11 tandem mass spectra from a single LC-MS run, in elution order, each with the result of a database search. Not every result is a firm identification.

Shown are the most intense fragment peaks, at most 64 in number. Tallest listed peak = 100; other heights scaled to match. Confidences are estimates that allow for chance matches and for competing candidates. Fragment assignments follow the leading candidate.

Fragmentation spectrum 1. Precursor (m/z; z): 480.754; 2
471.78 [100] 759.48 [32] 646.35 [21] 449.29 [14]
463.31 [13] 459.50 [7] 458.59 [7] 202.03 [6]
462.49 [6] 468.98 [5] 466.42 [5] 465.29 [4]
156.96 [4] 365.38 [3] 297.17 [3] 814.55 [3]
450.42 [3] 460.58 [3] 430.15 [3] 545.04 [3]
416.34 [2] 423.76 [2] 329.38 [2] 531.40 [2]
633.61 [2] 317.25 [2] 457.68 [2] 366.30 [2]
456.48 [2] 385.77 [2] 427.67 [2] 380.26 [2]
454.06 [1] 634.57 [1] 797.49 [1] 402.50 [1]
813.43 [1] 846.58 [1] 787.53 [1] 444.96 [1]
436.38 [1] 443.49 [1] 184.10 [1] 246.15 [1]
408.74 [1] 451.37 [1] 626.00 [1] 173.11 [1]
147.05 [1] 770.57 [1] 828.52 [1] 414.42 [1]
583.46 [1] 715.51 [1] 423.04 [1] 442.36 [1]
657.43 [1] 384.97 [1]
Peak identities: 202.03 (b2), 297.17 (b3-18), 416.34 (y4), 423.76 (y8(2+)), 430.15 (b4), 471.78 (precursor-18(2+)), 531.40 (y5), 646.35 (y6), 759.48 (y7), 814.55 (b8)
Proposed sequence: (cam)-GSLDDVAVK, good, 85%; or none of these, speculative, 15%

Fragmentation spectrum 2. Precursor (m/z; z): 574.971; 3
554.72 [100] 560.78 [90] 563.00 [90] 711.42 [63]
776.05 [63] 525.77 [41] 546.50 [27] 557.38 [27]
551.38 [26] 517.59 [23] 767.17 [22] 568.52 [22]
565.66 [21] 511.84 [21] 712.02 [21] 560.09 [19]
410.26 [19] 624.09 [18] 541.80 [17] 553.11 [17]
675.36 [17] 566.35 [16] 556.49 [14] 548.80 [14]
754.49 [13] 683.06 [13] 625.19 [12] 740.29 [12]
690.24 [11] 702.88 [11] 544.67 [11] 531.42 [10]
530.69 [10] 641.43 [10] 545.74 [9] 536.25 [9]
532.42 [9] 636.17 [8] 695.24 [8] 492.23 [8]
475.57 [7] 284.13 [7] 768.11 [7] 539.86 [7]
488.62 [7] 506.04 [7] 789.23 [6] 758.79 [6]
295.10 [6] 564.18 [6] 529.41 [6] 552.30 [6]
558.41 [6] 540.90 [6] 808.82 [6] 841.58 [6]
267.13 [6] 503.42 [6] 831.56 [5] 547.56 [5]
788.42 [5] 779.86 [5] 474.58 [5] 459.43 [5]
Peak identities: 284.13 (b3-18), 492.23 (y9(2+)), 541.80 (b11(2+)), 548.80 (y10(2+)), 641.43 (y5), 683.06 (y12(2+)), 711.42 (y13(2+)), 740.29 (b7), 754.49 (y6), 776.05 (y14(2+)), 841.58 (y7)
Proposed sequence: ATEGPK(carb)LAASLEEHVK, good, 90%

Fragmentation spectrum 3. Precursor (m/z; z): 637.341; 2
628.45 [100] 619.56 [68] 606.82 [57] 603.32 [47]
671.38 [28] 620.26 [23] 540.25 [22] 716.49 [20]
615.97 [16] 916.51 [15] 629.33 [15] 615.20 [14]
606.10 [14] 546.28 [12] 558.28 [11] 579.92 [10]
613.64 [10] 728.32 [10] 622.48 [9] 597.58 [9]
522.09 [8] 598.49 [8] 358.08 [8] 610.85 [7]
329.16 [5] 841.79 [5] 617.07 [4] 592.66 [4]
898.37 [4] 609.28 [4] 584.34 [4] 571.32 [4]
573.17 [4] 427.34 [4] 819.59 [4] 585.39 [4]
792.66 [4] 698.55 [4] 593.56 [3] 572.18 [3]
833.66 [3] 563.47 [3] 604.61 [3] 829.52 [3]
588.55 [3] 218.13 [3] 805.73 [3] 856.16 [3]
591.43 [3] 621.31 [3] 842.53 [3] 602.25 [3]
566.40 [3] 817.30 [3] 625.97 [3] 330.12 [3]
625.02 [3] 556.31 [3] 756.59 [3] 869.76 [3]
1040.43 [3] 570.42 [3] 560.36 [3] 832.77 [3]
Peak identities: 358.08 (b3), 540.25 (b5-18), 546.28 (y6), 558.28 (b5), 603.32 (y7), 628.45 (precursor-18(2+)), 671.38 (b6), 716.49 (y8), 728.32 (b7), 829.52 (y9), 916.51 (y10)
Proposed sequence: (carb)-SNISLIGPTGSGK, good, 90%

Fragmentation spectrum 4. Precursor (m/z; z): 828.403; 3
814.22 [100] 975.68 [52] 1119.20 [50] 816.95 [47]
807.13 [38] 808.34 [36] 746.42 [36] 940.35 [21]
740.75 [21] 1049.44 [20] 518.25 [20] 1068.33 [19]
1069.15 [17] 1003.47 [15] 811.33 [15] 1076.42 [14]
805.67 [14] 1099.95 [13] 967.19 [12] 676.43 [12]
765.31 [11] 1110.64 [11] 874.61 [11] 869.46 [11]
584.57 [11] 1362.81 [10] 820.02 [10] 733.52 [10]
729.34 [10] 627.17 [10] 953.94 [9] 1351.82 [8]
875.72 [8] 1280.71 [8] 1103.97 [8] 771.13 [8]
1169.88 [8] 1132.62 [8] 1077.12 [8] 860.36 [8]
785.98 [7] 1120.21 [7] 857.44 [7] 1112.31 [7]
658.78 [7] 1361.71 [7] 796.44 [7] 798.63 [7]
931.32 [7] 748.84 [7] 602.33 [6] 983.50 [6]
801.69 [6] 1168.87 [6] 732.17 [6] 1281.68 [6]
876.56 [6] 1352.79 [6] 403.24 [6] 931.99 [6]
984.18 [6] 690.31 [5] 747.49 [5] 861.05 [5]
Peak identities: 403.24 (y4), 518.25 (y5), 584.57 (b9(2+) or y15(3+)), 602.33 (y11(2+)), 627.17 (y16(3+)), 658.78 (y12(2+)), 676.43 (b11(2+)), 729.34 (y7-17), 733.52 (b6), 746.42 (y7), 747.49 (y7+i), 796.44 (b13-18(2+)), 805.67 (b13(2+)), 857.44 (y8-17), 869.46 (b14(2+)), 874.61 (y8), 940.35 (y16(2+)), 975.68 (y17(2+)), 1003.47 (y9), 1068.33 (y18(2+) or b18-17(2+)), 1076.42 (b18(2+)), 1112.31 (b19(2+)), 1119.20 (y19(2+)), 1132.62 (y10), 1280.71 (b10), 1281.68 (b10+i), 1351.82 (b11), 1352.79 (b11+i)
Proposed sequence: VFTWAQYDRIAEEQGK(carb)DAANK, good, 85%; or none of these, speculative, 15%

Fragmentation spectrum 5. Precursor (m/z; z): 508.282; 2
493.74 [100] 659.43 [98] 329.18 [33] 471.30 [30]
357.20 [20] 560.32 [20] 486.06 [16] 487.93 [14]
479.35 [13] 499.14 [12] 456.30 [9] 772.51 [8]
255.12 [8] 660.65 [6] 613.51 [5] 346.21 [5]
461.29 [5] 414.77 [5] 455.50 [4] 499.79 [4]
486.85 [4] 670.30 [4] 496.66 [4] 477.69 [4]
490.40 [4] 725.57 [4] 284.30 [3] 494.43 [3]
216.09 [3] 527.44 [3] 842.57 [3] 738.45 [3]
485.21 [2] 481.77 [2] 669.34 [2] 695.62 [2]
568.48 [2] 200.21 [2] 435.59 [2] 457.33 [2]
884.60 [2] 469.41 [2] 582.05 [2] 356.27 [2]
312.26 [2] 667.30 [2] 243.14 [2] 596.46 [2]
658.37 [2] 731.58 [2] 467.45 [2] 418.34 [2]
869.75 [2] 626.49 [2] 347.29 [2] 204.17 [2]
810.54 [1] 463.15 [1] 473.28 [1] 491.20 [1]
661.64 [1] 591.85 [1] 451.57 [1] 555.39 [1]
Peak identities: 216.09 (a1), 329.18 (a2), 346.21 (y4), 357.20 (b2), 456.30 (b3), 457.33 (b3+i), 461.29 (y5), 499.14 (precursor-18(2+)), 527.44 (a4), 560.32 (y6), 659.43 (y7), 670.30 (b5), 772.51 (y8)
Proposed sequence: (cam)-WLVVDAAGK, fair, 75%; or none of these, speculative, 25%

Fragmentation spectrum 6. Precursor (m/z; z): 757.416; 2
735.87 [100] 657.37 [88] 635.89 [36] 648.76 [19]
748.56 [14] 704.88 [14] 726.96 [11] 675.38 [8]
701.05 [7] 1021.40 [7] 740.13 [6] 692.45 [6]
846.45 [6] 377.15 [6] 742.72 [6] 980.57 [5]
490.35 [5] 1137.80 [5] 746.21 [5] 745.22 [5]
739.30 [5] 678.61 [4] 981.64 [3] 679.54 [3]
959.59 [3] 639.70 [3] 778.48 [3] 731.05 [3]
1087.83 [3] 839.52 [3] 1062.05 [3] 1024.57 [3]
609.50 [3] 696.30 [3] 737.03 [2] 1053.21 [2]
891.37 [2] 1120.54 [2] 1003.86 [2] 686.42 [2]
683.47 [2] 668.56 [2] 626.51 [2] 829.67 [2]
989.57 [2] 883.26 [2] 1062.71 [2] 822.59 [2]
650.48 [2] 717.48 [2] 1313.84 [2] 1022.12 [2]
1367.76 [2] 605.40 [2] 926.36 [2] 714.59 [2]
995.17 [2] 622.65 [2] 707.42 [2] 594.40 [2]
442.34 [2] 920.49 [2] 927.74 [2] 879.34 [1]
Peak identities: 377.15 (y3), 490.35 (y4), 648.76 (y11-18(2+) or y11-17(2+)), 657.37 (y11(2+)), 675.38 (y6), 701.05 (y12(2+)), 748.56 (precursor-18(2+)), 839.52 (b7), 846.45 (y7), 959.59 (y8), 1024.57 (b9), 1120.54 (b10-17), 1367.76 (b12)
Proposed sequence: ISPEQLK(carb)NAITEK, good, 90%

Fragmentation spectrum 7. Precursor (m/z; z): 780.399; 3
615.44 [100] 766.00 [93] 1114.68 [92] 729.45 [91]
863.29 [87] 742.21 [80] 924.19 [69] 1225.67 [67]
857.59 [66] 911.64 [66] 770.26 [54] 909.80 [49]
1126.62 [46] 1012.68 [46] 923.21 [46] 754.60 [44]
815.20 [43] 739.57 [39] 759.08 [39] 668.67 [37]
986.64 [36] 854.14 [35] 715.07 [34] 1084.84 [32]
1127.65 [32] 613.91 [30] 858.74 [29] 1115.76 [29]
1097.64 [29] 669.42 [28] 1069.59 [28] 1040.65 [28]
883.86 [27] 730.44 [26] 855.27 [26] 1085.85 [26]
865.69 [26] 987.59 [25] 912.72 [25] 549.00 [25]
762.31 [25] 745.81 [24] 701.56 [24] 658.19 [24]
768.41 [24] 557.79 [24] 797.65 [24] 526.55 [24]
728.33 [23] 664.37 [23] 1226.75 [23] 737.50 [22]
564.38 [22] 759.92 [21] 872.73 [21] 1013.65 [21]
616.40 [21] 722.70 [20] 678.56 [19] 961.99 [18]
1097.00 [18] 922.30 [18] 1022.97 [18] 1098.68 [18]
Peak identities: 615.44 (y5), 616.40 (y5+i), 664.37 (y12(2+)), 669.42 (b5), 715.07 (y13(2+)), 729.45 (y6), 730.44 (y6+i), 742.21 (b13(2+)), 857.59 (y7), 858.74 (y7+i), 863.29 (b15(2+)), 911.64 (b7 or b16(2+)), 986.64 (y8), 987.59 (y8+i), 1012.68 (b8), 1013.65 (b8+i), 1040.65 (b18(2+)), 1114.68 (y9), 1115.76 (y9+i), 1126.62 (b10), 1127.65 (b10+i)
Proposed sequence: (carb)-DIQRLIETGGVQEQNPEELK, tentative, 40%; or none of these, tentative, 60%

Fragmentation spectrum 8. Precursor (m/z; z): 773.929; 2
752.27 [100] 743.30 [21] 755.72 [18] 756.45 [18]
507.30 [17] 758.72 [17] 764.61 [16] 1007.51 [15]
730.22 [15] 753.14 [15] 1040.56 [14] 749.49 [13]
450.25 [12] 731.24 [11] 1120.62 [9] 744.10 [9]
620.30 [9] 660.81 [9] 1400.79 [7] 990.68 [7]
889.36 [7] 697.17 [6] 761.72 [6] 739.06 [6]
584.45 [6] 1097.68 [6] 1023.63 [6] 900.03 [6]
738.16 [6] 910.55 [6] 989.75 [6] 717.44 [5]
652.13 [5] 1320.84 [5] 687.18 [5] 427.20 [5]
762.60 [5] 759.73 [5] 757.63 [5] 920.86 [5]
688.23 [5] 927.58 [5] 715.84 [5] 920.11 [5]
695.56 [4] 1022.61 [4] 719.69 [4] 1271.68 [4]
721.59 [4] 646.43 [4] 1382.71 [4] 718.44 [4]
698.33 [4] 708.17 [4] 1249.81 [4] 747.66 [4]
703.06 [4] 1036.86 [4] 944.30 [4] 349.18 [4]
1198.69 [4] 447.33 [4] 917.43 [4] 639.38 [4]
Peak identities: 349.18 (y3), 427.20 (b4), 450.25 (y4), 507.30 (y5), 620.30 (y6), 660.81 (y12(2+)), 717.44 (y13(2+)), 749.49 (y7), 910.55 (b8-17), 927.58 (b8), 1007.51 (y9), 1022.61 (b9-18), 1023.63 (b9-17), 1040.56 (b9), 1097.68 (b10), 1120.62 (y10), 1198.69 (b11), 1249.81 (y11), 1320.84 (y12), 1382.71 (b13-18), 1400.79 (b13)
Proposed sequence: LIAELSK(carb)ELGTAMK, good, 90%

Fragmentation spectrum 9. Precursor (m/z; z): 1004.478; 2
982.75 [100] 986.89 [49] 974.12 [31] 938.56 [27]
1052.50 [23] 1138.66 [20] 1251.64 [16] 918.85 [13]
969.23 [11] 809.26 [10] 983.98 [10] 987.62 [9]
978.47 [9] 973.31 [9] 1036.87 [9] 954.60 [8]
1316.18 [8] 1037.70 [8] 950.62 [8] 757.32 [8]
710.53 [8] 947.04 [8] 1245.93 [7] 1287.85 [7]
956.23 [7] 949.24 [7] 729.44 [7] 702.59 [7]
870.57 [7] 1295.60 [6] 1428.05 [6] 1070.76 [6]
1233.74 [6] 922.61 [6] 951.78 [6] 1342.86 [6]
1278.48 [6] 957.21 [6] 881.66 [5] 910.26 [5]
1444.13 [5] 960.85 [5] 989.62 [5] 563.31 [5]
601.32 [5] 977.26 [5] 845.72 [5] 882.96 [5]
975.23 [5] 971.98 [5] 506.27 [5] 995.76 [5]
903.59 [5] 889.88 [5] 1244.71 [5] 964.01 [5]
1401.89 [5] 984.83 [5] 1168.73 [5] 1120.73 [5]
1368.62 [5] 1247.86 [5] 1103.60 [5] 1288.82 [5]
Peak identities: 506.27 (y4-18), 601.32 (b5), 710.53 (y6), 729.44 (a7), 757.32 (b7), 809.26 (y7), 870.57 (b8), 918.85 (y17(2+)), 938.56 (y8), 954.60 (b9-17), 1052.50 (b10-18), 1070.76 (b10), 1120.73 (y10-18), 1138.66 (y10), 1233.74 (y11-18), 1251.64 (y11)
Proposed sequence: (carb)-QEGNEGVLTVEVDAETFK, tentative, 40%; or none of these, tentative, 60%

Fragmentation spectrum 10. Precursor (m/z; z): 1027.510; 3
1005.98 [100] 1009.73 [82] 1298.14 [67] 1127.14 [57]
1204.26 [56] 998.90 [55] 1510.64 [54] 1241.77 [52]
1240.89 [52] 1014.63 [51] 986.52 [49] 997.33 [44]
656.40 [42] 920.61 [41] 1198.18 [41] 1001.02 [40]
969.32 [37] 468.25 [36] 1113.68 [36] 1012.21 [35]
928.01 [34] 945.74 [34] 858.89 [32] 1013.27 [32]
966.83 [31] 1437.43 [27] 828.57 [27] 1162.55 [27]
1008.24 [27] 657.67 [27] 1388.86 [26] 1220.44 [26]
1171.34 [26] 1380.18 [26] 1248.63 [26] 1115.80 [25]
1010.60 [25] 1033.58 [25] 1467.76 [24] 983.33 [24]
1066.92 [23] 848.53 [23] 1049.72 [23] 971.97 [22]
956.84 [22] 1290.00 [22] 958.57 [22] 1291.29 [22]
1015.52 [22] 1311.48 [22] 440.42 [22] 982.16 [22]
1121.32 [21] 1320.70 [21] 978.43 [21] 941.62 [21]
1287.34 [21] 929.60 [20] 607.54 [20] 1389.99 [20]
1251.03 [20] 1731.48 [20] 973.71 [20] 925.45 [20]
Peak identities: 468.25 (y4-18), 656.40 (y6 or b6), 828.57 (y8), 928.01 (b17(2+)), 1005.98 (y19(2+)), 1014.63 (y9), 1015.52 (y9+i), 1113.68 (y10), 1127.14 (b20(2+)), 1204.26 (b22-18(2+) or y22-18(2+)), 1241.77 (b23(2+)), 1298.14 (b24(2+)), 1467.76 (b27(2+)), 1510.64 (b13)
Proposed sequence: (carb)-VEEGVVYNHDDPISADAIVWTAGIQPNK, speculative, 30%; or none of these, fair, 70%

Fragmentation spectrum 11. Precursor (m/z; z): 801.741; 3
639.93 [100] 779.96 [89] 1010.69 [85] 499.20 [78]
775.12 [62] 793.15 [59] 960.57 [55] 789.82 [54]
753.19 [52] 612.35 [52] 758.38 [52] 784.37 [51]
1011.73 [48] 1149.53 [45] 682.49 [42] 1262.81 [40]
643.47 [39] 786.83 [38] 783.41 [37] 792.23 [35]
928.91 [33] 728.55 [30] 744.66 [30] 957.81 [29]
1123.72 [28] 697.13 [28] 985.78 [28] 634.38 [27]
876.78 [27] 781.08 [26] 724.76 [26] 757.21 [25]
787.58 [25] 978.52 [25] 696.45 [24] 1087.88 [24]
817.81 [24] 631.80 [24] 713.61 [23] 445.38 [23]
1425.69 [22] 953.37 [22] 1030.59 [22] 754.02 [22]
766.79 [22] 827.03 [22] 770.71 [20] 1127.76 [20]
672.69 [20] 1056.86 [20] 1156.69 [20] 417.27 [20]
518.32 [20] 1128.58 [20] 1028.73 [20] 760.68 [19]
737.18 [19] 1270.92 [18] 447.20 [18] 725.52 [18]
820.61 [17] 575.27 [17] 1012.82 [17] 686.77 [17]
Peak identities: no ion series assigned
Proposed sequence: unidentified

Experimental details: The sample material stems from Bacillus subtilis subsp. subtilis str. 168. Experimental condition: strain: 168 trp+; material: cells; extract: Lys-C digest; method: LTQ Orbitrap Elite, CID. Fragmentation used: CID. Fragment tolerance: 0.5 m/z.